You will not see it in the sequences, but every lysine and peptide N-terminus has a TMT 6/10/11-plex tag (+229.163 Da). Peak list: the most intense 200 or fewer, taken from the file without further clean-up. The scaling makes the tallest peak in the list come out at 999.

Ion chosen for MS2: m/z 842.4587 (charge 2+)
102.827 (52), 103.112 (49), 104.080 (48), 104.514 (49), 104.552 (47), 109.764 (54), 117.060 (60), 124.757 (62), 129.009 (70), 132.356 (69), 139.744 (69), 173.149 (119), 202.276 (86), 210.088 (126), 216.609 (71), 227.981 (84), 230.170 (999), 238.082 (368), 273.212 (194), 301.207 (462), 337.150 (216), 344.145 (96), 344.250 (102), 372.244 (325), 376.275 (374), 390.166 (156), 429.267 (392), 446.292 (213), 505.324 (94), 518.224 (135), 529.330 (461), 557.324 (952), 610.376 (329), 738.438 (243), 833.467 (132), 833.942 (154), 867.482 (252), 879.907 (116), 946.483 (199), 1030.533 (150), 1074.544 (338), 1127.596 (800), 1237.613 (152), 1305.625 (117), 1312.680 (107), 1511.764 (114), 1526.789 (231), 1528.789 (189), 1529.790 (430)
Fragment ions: 376.28: y1+, 610.38: y3+, 738.44: y4+, 867.48: y5+, 1030.53: y6+, 1127.60: y7+, 1312.68: y9+, 301.21: b1+, 372.24: b2+, 429.27: b3+, 557.32: b4+, 946.48: b7+, 1074.54: b8+, 1237.61: b9+, 273.21: a1+, 344.25: a2+, 529.33: a4+, 833.94: parent-NH3++, 390.17: int PYE, 518.22: int QPYE, 230.17: cleaved tag
Peptide call: AAGQPYEQYAK
Confidence in the match: very strong
Other candidates: none
Formula: C71[13C]8H120N16[15N]2O22
Monoisotopic mass: 1682.9034 Da
Error: -0.3 ppm
Bonds covered: 10 of 10
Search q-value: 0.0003
Precursor neutral mass: 1682.903 Da

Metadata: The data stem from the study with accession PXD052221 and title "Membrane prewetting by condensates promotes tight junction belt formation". The sample originates from Canis lupus familiaris. Sample details: strain: MDCK-II. The protein sample was treated with trypsin for digestion. The measurements were made on Orbitrap Fusion Lumos.